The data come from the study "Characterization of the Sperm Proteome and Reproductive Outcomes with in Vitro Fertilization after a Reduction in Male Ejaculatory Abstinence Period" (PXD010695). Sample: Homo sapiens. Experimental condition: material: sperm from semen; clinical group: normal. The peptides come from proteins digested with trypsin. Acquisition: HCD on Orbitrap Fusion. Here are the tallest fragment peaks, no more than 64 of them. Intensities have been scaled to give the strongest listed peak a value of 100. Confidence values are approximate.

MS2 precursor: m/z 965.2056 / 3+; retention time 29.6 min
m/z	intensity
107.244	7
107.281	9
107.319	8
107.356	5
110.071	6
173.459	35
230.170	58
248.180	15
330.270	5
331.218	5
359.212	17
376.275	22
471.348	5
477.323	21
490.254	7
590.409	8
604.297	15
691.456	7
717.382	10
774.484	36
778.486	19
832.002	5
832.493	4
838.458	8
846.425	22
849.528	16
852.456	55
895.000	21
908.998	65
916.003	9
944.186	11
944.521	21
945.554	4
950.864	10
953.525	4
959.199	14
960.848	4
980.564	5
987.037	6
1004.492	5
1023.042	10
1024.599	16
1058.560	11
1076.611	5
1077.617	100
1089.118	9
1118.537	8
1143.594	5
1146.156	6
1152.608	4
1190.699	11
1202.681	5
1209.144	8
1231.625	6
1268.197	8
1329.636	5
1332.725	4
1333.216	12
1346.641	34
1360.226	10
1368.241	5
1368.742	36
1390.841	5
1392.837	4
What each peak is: 376.275 is y1 +K(+229.16) | 477.323 is y2 +T | 590.409 is y3 +I | 691.456 is y4 +T | 778.486 is y5 +S | 849.528 is y6 +A | 980.564 is y7 +M | 1077.617 is y8 +P | 1190.699 is y9 +L | 774.484 is y10 2+ +K(+229.16) | 832.002 is y11 2+ +D | 945.554 is y13 2+ +NL | 1024.599 is y15 2+ +GT | 1089.118 is y16 2+ +E | 1202.681 is y18 2+ +NL | 1268.197 is y19 2+ +M | 359.212 is b1 +(+229.16)-E | 490.254 is b2 +M | 604.297 is b3 +N | 717.382 is b4 +L | 846.425 is b5 +E | 1004.492 is b7 +GT | 1118.537 is b8 +N | 1231.625 is b9 +L | 1346.641 is b10 +D | 852.456 is b11 2+ +K(+229.16) | 908.998 is b12 2+ +L | 1023.042 is b14 2+ +PM | 1058.560 is b15 2+ +A | 1152.608 is b17 2+ +ST | 1209.144 is b18 2+ +I | 832.493 is y6-NH3 | 1143.594 is b17-H2O 2+ | 331.218 is a1 | 959.199 is prec-H2O 3+ | 471.348 is K(+229.16)L internal | 230.170 is intact tag
Possible sequences:
- (+229.16)-EMNLEGTNLDK(+229.16)LPMASTITK(+229.16) - 99%
Modified residues: a TMT 6/10/11-plex tag on the N-terminus, a TMT 6/10/11-plex tag on K11 and a TMT 6/10/11-plex tag on K20 | Chemical formula: C117[13C]12H220N27[15N]3O39S2